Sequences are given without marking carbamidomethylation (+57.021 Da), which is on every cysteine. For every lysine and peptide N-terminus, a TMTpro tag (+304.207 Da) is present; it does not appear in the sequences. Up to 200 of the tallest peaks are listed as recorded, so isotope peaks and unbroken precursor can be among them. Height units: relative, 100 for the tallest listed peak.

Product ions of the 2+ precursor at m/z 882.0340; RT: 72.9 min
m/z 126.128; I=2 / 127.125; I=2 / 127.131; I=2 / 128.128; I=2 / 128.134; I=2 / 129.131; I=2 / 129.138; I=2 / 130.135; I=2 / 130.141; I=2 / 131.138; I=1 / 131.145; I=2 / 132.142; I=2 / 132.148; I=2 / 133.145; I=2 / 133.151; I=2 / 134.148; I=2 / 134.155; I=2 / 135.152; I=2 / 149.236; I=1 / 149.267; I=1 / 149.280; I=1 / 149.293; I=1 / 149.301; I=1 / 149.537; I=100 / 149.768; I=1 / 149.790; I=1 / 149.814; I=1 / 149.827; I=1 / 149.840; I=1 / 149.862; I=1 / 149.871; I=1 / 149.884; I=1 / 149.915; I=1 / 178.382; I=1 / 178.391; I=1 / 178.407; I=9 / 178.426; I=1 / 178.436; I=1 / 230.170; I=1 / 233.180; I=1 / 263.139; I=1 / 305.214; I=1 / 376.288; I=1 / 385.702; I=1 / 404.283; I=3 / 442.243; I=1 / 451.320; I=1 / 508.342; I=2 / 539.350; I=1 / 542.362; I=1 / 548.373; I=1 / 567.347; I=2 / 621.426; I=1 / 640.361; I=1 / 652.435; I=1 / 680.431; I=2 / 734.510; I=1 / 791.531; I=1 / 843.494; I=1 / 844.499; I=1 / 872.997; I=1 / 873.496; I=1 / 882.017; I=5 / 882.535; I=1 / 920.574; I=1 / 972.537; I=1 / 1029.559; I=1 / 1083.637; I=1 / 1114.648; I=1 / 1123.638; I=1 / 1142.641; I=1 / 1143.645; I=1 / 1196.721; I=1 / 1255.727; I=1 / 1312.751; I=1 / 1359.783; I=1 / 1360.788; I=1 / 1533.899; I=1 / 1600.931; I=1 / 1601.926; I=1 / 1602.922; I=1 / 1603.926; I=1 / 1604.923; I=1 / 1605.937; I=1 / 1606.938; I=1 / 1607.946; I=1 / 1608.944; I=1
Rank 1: VYLYEGLLGK
Probability correct: 99%
Mods: only the fixed ones
Formula: C72[13C]14H137N13[15N]4O21
Intensity explained: 30%
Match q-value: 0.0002
Observed mass: 1762.053 Da
Stretches of unproven order: none
Peak assignments: 451.320 (y(1)), 508.342 (y(2)), 621.426 (y(3)), 734.510 (y(4)), 791.531 (y(5)), 920.574 (y(6)), 1083.637 (y(7)), 1196.721 (y(8)), 1359.783 (y(9)), 404.283 (b(1)), 567.347 (b(2)), 680.431 (b(3)), 843.494 (b(4)), 972.537 (b(5)), 1029.559 (b(6)), 1142.641 (b(7)), 1255.727 (b(8)), 1312.751 (b(9)), 376.288 (a(1)), 539.350 (a(2)), 652.435 (a(3)), 1114.648 (a(7)), 305.214 (whole tag), 126.128 (tag reporter), 127.125 (tag reporter), 127.131 (tag reporter), 128.128 (tag reporter), 128.134 (tag reporter), 129.131 (tag reporter), 129.138 (tag reporter), 130.135 (tag reporter), 130.141 (tag reporter), 131.138 (tag reporter), 131.145 (tag reporter), 132.142 (tag reporter), 132.148 (tag reporter), 133.145 (tag reporter), 133.151 (tag reporter), 134.148 (tag reporter), 134.155 (tag reporter), 135.152 (tag reporter), 844.499 (b(4) 13C), 1143.645 (b(7) 13C), 1360.788 (y(9) 13C)

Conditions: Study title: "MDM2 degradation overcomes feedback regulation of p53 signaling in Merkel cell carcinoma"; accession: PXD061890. The specimen is from Homo sapiens. Cleaved with trypsin. Fragment spectra were generated by HCD and measured on Orbitrap Fusion Lumos.